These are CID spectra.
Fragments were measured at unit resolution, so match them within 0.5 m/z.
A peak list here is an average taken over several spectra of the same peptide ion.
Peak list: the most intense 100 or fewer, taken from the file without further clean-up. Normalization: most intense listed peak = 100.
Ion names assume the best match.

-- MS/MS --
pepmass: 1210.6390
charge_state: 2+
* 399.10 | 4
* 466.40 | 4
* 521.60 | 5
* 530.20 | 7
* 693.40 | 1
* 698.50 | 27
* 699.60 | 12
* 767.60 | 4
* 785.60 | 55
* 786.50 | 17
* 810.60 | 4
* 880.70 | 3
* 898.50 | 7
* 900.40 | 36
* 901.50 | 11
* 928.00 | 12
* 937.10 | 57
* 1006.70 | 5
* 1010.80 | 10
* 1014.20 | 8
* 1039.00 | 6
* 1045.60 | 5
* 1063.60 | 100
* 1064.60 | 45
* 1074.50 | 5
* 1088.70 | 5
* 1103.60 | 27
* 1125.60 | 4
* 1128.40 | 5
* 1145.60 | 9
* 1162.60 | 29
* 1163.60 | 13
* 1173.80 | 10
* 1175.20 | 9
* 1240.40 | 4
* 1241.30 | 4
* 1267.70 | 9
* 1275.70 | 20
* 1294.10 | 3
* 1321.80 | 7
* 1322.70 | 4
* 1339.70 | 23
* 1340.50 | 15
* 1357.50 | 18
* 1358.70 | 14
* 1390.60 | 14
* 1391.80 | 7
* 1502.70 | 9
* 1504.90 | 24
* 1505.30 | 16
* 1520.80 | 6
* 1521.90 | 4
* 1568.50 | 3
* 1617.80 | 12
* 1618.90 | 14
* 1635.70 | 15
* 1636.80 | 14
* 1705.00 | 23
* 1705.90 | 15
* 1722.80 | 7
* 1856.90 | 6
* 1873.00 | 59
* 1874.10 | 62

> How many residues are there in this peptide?
The peptide has 22 residues.

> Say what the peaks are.
y6 = 698.50, y7 +S = 785.60, y8 +D = 900.40, y9 +Y = 1063.60, y10 +V = 1162.60, y11 +L = 1275.70, y12 +D = 1390.60, y13 +N = 1504.90, y15 +SL = 1705.00, y17 +PA = 1873.00, y17(2+) = 937.10, y18(2+) +F = 1010.80, y19(2+) +G = 1039.00, y20(2+) +E = 1103.60, b13 = 1357.50, b14 +Y = 1520.80, b15 +D = 1635.70, b16 +S = 1722.80, y7-H2O = 767.60, y9-H2O = 1045.60, y17-H2O(2+) = 928.00, b5-H2O = 530.20, b9-H2O = 898.50, b11-NH3 = 1128.40, b13-H2O = 1339.70, b14-H2O = 1502.70, b15-NH3 = 1618.90, b11 or y10-NH3 = 1145.60, y14 or b15-H2O = 1617.80, y6 isotope = 699.60, y7 isotope = 786.50, y8 isotope = 901.50, y9 isotope = 1064.60, y10 isotope = 1163.60, b13-H2O isotope = 1340.50, b13 isotope = 1358.70, b14 isotope = 1521.90, b15 isotope = 1636.80, y15 isotope = 1705.90, y17 isotope = 1874.10

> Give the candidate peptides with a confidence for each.
TIEGFPASLNDLVYDSPTLVIR (very high)

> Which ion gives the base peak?
Assignment for m/z 1063.60: y9, i.e. the last 9 residues (YDSPTLVIR), charge 1+.

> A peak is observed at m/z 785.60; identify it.
The peak at m/z 785.60 comes from y7, that is, the last 7 residues (SPTLVIR), charge 1+.